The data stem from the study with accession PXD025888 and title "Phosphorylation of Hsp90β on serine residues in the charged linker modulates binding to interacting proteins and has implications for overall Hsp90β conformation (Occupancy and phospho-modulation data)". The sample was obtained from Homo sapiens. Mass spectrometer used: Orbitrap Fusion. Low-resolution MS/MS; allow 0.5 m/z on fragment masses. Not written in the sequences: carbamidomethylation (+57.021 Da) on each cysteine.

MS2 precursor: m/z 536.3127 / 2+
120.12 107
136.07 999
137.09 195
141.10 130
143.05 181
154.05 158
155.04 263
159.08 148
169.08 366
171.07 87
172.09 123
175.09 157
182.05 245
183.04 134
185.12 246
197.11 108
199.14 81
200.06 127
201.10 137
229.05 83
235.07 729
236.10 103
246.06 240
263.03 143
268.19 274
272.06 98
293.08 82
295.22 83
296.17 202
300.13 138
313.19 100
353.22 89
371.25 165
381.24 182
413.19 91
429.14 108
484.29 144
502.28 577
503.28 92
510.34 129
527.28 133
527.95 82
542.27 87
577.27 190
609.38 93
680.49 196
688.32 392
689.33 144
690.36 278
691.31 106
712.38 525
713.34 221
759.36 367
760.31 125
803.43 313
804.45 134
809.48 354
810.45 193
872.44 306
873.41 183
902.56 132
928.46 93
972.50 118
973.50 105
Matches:
#1 VYEAVELLK[+8.0142], 99%
Chemical formula: C44[13C]6H82N8[15N]2O15 | Intensity explained: 30% | Cleavages seen: 8 of 8 | Source protein: Gem-associated protein 5 (GEMIN5, Q8TEQ6) | Organism: Homo sapiens
Labelled peaks:
immonium Y 136.07
y1 155.04
a2 235.07
b2 263.03
y2 268.19
y3 381.24
y4 510.34
precursor-H2O++ 527.28
y5 609.38
y6 680.49
y7 809.48
y7 M+1 810.45
y8 972.50